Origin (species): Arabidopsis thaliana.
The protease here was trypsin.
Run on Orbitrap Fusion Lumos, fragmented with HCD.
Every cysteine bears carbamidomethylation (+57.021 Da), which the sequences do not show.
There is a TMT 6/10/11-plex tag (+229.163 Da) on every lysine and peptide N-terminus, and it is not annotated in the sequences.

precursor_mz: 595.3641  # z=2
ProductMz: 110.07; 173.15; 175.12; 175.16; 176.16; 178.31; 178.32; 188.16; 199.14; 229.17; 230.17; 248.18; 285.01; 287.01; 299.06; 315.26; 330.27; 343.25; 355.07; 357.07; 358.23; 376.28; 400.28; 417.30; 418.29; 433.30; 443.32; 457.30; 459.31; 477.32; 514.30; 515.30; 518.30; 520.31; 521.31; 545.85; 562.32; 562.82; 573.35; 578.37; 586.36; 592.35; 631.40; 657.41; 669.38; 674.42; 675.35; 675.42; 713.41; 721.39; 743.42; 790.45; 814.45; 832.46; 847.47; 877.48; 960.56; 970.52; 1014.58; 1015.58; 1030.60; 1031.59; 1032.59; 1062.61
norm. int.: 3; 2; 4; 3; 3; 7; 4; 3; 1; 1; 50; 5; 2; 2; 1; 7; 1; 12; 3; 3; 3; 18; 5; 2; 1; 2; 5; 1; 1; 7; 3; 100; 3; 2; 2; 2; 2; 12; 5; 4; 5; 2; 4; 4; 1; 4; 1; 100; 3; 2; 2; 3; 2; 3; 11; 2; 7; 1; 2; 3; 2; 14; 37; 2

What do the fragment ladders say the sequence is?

In neutral form, the 2+ precursor at m/z 595.3641 has a mass of 1188.714 Da.

y-ion series, C-terminus onward, starting at 19.018 (water plus a proton):
y1 376.28: +357.26 = K(+229.16)
y2 477.32: +101.04 = T
y3 578.37: +101.05 = T
y4 675.42: +97.05 = P
y5 790.45: +115.03 = D
y6 847.47: +57.02 = G
Beyond the last y ion, up to the whole peptide (MH+): 342.25 = L/I with the terminal +229.16

For the b series, read from the N-terminus and start from a proton (1.007):
b1 343.25: +342.24 = L/I with the terminal +229.16
b2 400.28: +57.03 = G
b3 515.30: +115.02 = D
b5 713.41: +198.11 = a gap that fits P + T (order open)
b6 814.45: +101.04 = T
From the final b ion to the full peptide (MH+, water subtracted): 357.26 = K(+229.16)

The match is LGDPTTK (calculated mass 1188.712 Da). Caveat: nothing in these steps tells L from I.

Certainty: 0.99
Peak assignments: 376.28 is y1, 477.32 is y2, 578.37 is y3, 675.42 is y4, 790.45 is y5, 847.47 is y6, 343.25 is b1, 400.28 is b2, 515.30 is b3, 713.41 is b5, 814.45 is b6, 459.31 is y2-H2O, 657.41 is y4-H2O, 315.26 is a1, 586.36 is prec-H2O(2+), 230.17 is intact tag